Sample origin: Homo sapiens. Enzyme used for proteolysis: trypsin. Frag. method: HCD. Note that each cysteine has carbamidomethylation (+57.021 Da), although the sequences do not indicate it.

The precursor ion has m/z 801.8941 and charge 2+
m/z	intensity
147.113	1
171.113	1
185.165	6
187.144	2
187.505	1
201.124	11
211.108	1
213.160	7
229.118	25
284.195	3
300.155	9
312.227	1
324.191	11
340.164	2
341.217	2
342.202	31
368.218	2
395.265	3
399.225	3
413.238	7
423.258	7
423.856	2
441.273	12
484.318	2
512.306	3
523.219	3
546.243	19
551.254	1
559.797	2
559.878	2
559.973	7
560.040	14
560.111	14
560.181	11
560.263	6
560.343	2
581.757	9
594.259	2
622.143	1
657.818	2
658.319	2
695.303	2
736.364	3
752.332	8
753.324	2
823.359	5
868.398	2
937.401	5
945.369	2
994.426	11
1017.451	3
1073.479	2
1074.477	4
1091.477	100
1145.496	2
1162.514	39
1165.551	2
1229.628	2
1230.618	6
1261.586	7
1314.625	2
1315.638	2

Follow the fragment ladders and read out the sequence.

In neutral form, the 2+ precursor at m/z 801.8941 has a mass of 1601.774 Da.

y series, read from the C-terminus, beginning at water plus a proton (19.018):
y1 147.113: +128.095 = K
y ion 523.219: +376.106 = a stretch that the mass alone does not identify
y ion 594.259: +71.040 = A
y ion 695.303: +101.044 = T
y ion 752.332: +57.029 = G
y ion 823.359: +71.027 = A
y ion 937.401: +114.042 = N
y ion 994.426: +57.025 = G
y ion 1091.477: +97.051 = P
y ion 1162.514: +71.037 = A
y ion 1261.586: +99.072 = V
Remaining mass between the last y ion and MH+: 341.19 = a stretch that the mass alone does not identify

b-ion series, N-terminus onward, starting at 1.007 (a proton):
b2 229.118: +228.111 = a gap that could be D + L/I, or E + V, or M + P
b3 342.202: +113.084 = L/I
b4 441.273: +99.071 = V
b5 512.306: +71.033 = A

Sequence with mass gaps: {228.111}LVAPGNAGTA{376.106}K. L is written for L/I.

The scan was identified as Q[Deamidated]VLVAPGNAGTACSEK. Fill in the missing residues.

- Q[Deamidated]V: calculated 228.111, observed 228.111
- C[Carbamidomethyl]SE: calculated 376.105, observed 376.106
Peptide mass: 1601.772 Da (calculated).

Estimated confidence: 99%
Fragment assignments:
  147.113 y1
  171.113 int(VA)
  185.165 int(VL-CO)
  201.124 a2
  211.108 b2-H2O
  213.160 int(VL)
  229.118 b2
  284.195 int(LVA)
  312.227 int(VLV)
  324.191 b3-H2O
  340.164 int(APGN)
  342.202 b3
  423.258 b4-H2O
  441.273 b4
  512.306 b5
  523.219 y4
  546.243 y11 2+
  581.757 y12 2+
  594.259 y5
  695.303 y6
  752.332 y7
  823.359 y8
  937.401 y9
  994.426 y10
  1073.479 y11-H2O
  1091.477 y11
  1145.496 y12-NH3
  1162.514 y12
  1261.586 y13